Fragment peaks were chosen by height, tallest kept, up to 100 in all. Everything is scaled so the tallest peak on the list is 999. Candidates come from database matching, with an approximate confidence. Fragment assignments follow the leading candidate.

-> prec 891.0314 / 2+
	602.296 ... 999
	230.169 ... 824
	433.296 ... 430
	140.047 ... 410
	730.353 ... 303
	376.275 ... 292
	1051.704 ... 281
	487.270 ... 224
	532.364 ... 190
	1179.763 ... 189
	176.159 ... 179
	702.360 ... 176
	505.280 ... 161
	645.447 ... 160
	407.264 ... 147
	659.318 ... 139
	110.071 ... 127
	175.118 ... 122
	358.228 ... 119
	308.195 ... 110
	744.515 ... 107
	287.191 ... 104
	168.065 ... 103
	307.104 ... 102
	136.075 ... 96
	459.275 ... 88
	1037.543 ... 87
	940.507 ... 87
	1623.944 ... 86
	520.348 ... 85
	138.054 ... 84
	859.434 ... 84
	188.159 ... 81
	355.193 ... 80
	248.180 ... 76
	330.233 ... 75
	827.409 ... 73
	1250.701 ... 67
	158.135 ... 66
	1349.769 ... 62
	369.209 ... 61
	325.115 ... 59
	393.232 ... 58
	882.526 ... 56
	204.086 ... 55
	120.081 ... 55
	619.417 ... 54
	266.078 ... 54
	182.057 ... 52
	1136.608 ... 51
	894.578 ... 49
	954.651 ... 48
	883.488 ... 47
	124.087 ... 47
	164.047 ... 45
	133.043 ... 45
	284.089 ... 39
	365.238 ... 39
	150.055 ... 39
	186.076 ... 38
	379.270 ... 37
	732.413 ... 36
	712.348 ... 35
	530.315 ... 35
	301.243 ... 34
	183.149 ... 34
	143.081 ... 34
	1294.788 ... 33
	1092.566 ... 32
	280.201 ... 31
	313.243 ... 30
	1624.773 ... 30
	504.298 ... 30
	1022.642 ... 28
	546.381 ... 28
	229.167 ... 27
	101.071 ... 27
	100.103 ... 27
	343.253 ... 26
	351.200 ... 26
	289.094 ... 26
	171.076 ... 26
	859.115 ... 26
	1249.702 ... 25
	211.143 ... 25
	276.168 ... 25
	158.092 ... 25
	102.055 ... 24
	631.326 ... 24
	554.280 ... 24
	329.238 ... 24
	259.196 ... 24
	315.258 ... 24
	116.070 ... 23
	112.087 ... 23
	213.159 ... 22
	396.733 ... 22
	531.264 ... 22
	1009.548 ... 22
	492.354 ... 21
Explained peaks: 376.28 is y1+ +K(+229.16), 433.30 is y2+ +G, 532.36 is y3+ +V, 645.45 is y4+ +L, 744.52 is y5+ +V, 954.65 is y7+ +PI, 1051.70 is y8+ +P, 1179.76 is y10+ +GA, 1294.79 is y11+ +N(+0.98), 287.19 is b1+ +(+229.16)-G, 358.23 is b2+ +A, 487.27 is b3+ +E, 602.30 is b4+ +N(+0.98), 659.32 is b5+ +G, 730.35 is b6+ +A, 827.41 is b7+ +P, 1037.54 is b9+ +PI, 1136.61 is b10+ +V, 1249.70 is b11+ +L, 712.35 is b6-H2O+, 259.20 is a1+, 330.23 is a2+, 459.28 is a3+, 631.33 is a5+, 702.36 is a6+, 1009.55 is a9+, 183.15 is internal-PI-CO, 211.14 is internal-PI, 213.16 is internal-IV, 308.20 is internal-PPI, 407.26 is internal-PPIV, 520.35 is internal-PPIVL, 619.42 is internal-PPIVLV, 102.06 is imm. E, 230.17 is tag ion
First choice: (+229.16)-GAEN(+0.98)GAPPIVLVGK(+229.16)
Confidence: 0.99
Chemical formula: C75[13C]8H139N17[15N]2O23
Mass error: -1.0 ppm
Backbone bonds with an ion: 12 of 13
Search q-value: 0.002
Protein's organism: Nematostella vectensis
Neutral mass: 1780.048 Da

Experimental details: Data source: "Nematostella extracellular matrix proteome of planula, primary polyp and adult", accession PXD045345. Sample organism: Nematostella vectensis. Sample conditions: material: decellularized mesoglea (extracellular matrix). Cleaved with trypsin. Instrument of acquisition: Q Exactive.